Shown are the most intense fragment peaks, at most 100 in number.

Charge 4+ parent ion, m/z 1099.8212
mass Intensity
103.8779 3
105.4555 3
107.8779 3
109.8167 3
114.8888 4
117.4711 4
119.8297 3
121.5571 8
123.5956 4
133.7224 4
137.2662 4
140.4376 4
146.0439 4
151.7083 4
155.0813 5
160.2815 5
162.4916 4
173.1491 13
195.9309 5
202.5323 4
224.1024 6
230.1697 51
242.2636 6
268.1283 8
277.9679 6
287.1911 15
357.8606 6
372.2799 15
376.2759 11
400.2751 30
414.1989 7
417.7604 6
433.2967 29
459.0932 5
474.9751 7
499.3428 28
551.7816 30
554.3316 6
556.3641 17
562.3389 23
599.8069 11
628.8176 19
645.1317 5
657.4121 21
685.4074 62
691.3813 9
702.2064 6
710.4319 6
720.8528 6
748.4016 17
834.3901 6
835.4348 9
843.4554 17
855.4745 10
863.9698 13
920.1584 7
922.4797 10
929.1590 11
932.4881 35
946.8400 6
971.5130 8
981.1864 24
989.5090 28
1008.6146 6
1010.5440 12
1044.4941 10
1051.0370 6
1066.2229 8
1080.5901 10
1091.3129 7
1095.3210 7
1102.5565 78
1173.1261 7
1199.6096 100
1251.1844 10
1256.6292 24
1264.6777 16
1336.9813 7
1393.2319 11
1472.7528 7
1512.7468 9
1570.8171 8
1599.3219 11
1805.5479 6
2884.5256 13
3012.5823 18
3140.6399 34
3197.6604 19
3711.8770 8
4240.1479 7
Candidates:
1) [TMT6plex]-GLVGEP[Oxidation]GP[Oxidation]AGSK[TMT6plex]GESGNK[TMT6plex]GEP[Oxidation]GSVGAQGPP[Oxidation]GPSGEEGK[TMT6plex]: 70%
Explained peaks: int(GP) (155.08), whole tag (230.17), int(GPP[Oxidation]) (268.13), b1 (287.19), a2 (372.28), y1 (376.28), b2 (400.28), int(P[Oxidation]GSVG) (414.20), y2 (433.30), b3 (499.34), y9++ (551.78), b4 (556.36), y3 (562.34), y11++ (628.82), a5 (657.41), b5 (685.41), y4 (691.38), y5 (748.40), y6 (835.43), b20+++ (843.46), b7 (855.47), b14++ (863.97), b23+++ (929.16), y7 (932.49), b25+++ (981.19), y8 (989.51), parent-H2O++++ (1095.32), y9 (1102.56), y10 (1199.61), y11 (1256.63), b20++ (1264.68), b23++ (1393.23), y14 (1512.75), b27++ (1570.82), b28++ (1599.32), b24 (2884.53), b26 (3012.58), b27 (3140.64), b28 (3197.66), y33 (3711.88)

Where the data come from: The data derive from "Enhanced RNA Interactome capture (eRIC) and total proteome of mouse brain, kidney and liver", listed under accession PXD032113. The analysed material came from Mus musculus. Sample details: strain: C57BL/6J; genotype: wild type. Protein cleavage by trypsin. Spectra from Orbitrap Fusion Lumos.